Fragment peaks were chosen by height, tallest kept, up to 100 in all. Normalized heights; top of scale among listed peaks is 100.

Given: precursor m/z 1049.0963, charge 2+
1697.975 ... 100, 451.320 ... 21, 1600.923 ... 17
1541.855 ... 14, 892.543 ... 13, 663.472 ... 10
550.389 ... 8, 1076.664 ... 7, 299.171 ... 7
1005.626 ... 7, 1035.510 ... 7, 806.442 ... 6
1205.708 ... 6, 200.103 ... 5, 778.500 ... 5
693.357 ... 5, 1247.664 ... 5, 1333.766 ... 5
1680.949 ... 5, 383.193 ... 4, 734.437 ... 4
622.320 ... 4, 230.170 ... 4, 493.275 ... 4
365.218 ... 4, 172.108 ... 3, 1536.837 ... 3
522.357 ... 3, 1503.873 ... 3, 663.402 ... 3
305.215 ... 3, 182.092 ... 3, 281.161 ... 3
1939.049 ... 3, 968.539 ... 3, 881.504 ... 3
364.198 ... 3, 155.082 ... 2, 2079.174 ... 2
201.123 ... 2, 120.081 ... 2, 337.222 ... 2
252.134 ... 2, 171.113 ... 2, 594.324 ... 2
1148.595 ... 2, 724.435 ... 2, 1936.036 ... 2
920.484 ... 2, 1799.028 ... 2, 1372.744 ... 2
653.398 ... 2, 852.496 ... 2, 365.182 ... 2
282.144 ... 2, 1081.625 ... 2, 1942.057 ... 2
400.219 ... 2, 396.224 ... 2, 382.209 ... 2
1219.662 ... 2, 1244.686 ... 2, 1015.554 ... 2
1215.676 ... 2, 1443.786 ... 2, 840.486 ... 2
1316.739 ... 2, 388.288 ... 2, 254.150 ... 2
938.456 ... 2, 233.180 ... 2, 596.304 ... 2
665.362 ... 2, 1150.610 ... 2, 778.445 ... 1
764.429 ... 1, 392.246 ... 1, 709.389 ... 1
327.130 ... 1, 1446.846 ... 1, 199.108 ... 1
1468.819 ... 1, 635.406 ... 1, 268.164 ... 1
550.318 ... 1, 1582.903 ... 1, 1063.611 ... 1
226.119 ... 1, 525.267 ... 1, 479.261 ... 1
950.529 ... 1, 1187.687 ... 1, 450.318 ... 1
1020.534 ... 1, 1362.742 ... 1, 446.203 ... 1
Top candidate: QAVTPPGLQEAINDLVK[+304.2071] - 99%
Calculated monoisotopic mass: 2096.1802 Da; Mass error: -1.0 ppm; Backbone bonds with an ion: 15 of 16; Protein: Phosphoacetylglucosamine mutase (Pgm3, A6I1U8); Neutral mass: 2096.178 Da; Order not fixed by the main ion series: Q1-A2
Matched peaks: 155.082 (internal-PG), 171.113 (internal-AV), 172.108 (a2), 182.092 (b2-H2O), 199.108 (internal-TP), 200.103 (b2), 201.123 (internal-VT), 252.134 (internal-PPG), 268.164 (internal-PGL), 281.161 (b3-H2O), 282.144 (b3-NH3), 299.171 (b3), 305.215 (tag ion), 365.218 (internal-PPGL), 382.209 (b4-H2O), 383.193 (b4-NH3), 396.224 (internal-PGLQ), 400.219 (b4), 451.320 (y1), 479.261 (b5-H2O), 493.275 (internal-PPGLQ), 525.267 (internal-PGLQE), 550.389 (y2), 594.324 (b6), 596.304 (internal-PGLQEA), 622.320 (internal-PPGLQE), 663.472 (y3), 764.429 (b8), 778.500 (y4), 840.486 (y13-H2O^2), 892.543 (y5), 1005.626 (y6), 1076.664 (y7), 1187.687 (y8-H2O), 1205.708 (y8), 1316.739 (y9-NH3), 1333.766 (y9), 1446.846 (y10), 1503.873 (y11), 1582.903 (y12-H2O), 1600.923 (y12), 1680.949 (y13-NH3), 1697.975 (y13), 1799.028 (y14)

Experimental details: The sample under study is from Rattus norvegicus. Recorded for this sample: material: hippocampus; time: young adult (8 weeks old at start); tmt mix: ethanol gavage and water gavage rats; fraction: 22. Protein cleavage by trypsin. The instrument in this experiment was Q Exactive HF.